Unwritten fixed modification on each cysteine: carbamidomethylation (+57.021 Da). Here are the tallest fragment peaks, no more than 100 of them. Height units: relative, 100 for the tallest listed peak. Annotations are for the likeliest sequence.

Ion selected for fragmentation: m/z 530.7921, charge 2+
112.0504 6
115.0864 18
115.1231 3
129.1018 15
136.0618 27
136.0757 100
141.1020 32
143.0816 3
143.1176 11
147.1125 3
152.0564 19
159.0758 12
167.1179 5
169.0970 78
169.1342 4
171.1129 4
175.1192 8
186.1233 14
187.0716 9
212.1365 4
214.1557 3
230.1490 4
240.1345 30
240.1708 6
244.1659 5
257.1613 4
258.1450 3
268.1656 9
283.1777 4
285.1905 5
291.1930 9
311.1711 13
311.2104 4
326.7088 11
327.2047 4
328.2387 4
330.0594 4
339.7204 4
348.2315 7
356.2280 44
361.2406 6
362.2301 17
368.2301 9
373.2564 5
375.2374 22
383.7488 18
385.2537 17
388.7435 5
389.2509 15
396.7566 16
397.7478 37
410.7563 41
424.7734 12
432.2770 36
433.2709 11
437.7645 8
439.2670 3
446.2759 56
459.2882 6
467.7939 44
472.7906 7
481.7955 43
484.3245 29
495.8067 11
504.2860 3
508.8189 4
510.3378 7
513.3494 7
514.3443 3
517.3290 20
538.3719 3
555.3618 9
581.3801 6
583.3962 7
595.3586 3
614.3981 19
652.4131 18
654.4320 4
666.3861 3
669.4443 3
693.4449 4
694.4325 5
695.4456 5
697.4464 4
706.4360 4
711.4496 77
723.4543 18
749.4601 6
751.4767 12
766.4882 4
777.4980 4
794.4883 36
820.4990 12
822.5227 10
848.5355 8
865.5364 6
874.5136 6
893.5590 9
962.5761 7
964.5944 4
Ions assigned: 175.1192 = y1 | 385.2537 = y3 | 513.3494 = y4 | 614.3981 = y5 | 711.4496 = y6 | 356.2280 = y6^2 | 874.5136 = y7 | 437.7645 = y7^2 | 187.0716 = b2 | 368.2301 = y3-17 | 693.4449 = y6-18 | 694.4325 = y6-17 | 159.0758 = a2 | 327.2047 = internal-PTK | 136.0757 = immonium Y
Top hit: DAYPTKPIR
ID confidence: firm, 99%
Runners-up: none
Molecular formula: C48H77N13O14; Calculated monoisotopic mass: 1059.5713 Da; Matched intensity: 24%; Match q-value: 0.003; From protein: Extra-cytoplasmic Solute Receptor protein (bug, Q1LIK9); Species: Cupriavidus metallidurans; Measured neutral mass: 1059.570 Da; Residues the ladder does not order: D1-A2, P7-I8

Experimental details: The sample was taken from Cupriavidus metallidurans CH34. The sample: medium: Tris-buffered mineral salt medium with sodium gluconate. Proteins were proteolysed with trypsin. Recorded with HCD fragmentation (instrument: Orbitrap Exploris 480).